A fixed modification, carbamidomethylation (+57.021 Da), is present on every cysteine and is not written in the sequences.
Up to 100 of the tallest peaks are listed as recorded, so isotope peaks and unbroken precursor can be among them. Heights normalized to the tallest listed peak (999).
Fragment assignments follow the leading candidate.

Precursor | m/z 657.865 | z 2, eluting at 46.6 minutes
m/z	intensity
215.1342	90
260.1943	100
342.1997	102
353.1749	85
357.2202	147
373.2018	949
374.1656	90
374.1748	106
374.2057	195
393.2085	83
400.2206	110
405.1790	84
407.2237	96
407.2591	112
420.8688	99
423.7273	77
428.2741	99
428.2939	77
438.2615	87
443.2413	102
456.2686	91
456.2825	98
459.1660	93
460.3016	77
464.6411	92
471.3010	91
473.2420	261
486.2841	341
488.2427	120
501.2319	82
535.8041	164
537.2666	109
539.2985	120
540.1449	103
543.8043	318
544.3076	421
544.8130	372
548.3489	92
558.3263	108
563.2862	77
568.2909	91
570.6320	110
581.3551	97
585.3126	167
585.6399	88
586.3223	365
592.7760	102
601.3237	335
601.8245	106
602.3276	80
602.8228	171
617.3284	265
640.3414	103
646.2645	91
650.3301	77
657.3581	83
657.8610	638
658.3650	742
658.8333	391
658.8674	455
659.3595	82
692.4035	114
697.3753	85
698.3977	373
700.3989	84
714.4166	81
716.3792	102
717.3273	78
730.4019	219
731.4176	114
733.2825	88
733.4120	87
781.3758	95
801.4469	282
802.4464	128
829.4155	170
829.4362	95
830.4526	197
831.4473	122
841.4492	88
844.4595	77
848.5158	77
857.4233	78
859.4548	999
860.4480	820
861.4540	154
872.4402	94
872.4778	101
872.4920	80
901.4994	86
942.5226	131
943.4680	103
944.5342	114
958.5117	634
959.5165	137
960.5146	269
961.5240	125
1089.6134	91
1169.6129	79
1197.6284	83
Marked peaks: 373.2018 is y3 +PEK; 486.2841 is y4 +L; 617.3284 is y5 +M; 730.4019 is y6 +L; 859.4548 is y7 +E; 958.5117 is y8 +V; 543.8043 is y9^2 +K; 601.3237 is y10^2 +D; 456.2825 is b4; 585.3126 is b5 +E; 698.3977 is b6 +L; 829.4362 is b7 +M; 942.5226 is b8 +L; 841.4492 is y7-18; 438.2615 is b4-18; 568.2909 is b5-17; 801.4469 is a7; 657.8610 is prec^2; 342.1997 is internal VEL; 374.1656 is internal ELM; 374.2057 is y3+i; 544.3076 is y9^2+i; 544.8130 is y9^2+2i; 601.8245 is y10^2+i; 602.3276 is y10^2+2i; 658.3650 is prec^2+i; 658.8674 is prec^2+2i; 802.4464 is a7+i; 959.5165 is y8+i
Plausible peptides:
1) LDKVELMLPEK	secure, 99%
Modifications: none; Elemental formula: C59H103N13O18S; Bond coverage: 8 of 10; Measured neutral mass: 1313.715 Da; Cleavage: one end was not made by the enzyme

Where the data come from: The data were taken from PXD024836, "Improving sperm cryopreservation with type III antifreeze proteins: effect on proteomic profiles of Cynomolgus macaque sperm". Sample conditions: organism: Macaca fascicularis; material: sperm. Proteins were proteolysed with trypsin. Instrument used: timsTOF Pro.